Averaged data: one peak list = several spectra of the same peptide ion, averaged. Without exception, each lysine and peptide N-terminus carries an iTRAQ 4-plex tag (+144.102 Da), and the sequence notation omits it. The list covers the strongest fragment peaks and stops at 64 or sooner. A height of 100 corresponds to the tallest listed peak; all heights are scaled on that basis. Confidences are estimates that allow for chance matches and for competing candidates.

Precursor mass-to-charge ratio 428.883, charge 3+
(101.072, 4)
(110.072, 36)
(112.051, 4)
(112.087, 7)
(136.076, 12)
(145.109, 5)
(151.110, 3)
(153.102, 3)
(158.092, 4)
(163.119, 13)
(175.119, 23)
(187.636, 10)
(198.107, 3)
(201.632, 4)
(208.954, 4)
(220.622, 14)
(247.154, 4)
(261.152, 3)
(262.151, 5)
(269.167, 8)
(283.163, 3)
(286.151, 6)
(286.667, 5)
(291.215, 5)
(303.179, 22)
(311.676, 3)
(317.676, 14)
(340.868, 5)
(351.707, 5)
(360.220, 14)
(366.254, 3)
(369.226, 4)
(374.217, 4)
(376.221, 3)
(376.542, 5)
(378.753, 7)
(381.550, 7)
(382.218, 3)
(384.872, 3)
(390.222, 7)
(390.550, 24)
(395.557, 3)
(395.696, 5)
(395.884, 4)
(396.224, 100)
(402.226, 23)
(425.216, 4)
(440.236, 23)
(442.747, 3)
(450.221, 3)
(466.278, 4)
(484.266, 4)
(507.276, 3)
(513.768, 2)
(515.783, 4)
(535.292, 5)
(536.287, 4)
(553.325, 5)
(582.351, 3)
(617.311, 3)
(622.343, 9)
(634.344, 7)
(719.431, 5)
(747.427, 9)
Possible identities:
1. RTYS[+79.9663]LHQR (99%)
Modified residues: phosphorylation on S4; Chemical formula: C49[13C]3H86N18[15N]O17P; Bonds covered: 7 of 7; From protein: NHS-like protein 3 (Nhsl3, A2A7S8); Residues: 442-449; Protein's organism: Mus musculus
Labelled peaks:
y1+	175.119
y2+	303.179
y3+	440.236
y3++	220.622
y4+	553.325
b1++	151.110
b2++	201.632
b3++	283.163
y1-NH3+	158.092
y2-NH3+	286.151
y4-NH3+	536.287
y5-H3PO4+	622.343
y5-H3PO4++	311.676
b4-H3PO4+	634.344
b4-H3PO4++	317.676
b5-H3PO4+	747.427
b5-H3PO4++	374.217
b6-H3PO4++	442.747
p-H3PO4+++	396.224
Imm-Q	101.072
Imm-H	110.072
Imm-R-NH3	112.087
Imm-Y	136.076
cleaved tag	145.109

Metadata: In terms of species, the sample is from Mus musculus. Fragment ions were generated by HCD.